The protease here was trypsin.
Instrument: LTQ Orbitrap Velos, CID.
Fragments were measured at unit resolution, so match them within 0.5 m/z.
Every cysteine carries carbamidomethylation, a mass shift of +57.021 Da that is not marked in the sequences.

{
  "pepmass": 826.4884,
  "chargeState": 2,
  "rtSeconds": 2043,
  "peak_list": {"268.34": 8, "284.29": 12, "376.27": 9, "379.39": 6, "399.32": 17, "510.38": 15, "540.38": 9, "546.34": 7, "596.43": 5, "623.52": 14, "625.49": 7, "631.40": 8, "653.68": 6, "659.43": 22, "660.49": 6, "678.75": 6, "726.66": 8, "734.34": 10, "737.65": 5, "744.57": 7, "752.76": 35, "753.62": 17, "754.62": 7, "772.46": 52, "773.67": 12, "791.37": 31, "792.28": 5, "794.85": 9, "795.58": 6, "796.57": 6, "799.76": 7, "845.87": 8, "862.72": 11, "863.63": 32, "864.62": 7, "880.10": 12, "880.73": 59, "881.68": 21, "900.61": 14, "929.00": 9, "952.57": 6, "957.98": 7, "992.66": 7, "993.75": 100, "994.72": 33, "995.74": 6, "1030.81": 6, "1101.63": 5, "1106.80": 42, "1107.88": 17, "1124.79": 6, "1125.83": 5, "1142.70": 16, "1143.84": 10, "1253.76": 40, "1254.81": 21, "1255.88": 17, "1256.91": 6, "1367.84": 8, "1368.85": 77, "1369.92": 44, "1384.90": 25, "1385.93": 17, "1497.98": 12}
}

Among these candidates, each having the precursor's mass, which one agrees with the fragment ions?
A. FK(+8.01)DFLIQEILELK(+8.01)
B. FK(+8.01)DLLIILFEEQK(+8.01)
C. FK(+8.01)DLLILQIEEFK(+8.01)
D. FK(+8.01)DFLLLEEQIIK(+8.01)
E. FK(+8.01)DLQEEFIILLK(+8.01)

Answer: A, FK(+8.01)DFLIQEILELK(+8.01). For the b and y ions, the match counts are 20 for A, 8 for B, 7 for C, 15 for D and 9 for E.

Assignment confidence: 0.99
Assignments: y(2)+ = 268.34, b(2)+ = 284.29, y(3)-H2O+ = 379.39, b(3)+ = 399.32, y(4)+ = 510.38, b(4)+ = 546.34, y(5)+ = 623.52, a(5)+ = 631.40, b(5)+ = 659.43, b(5)+ 13C = 660.49, y(6)+ = 752.76, y(6)+ 13C = 753.62, b(6)+ = 772.46, y(7)-NH3+ = 863.63, y(7)-NH3+ 13C = 864.62, y(7)+ = 880.73, y(7)+ 13C = 881.68, b(7)+ = 900.61, y(8)+ = 993.75, y(8)+ 13C = 994.72, y(9)+ = 1106.80, y(9)+ 13C = 1107.88, b(9)-H2O+ = 1124.79, b(9)+ = 1142.70, b(9)+ 13C = 1143.84, y(10)+ = 1253.76, y(10)+ 13C = 1254.81, b(11)-NH3+ = 1367.84, y(11)+ = 1368.85, y(11)+ 13C = 1369.92, b(11)+ = 1384.90, b(11)+ 13C = 1385.93, b(12)+ = 1497.98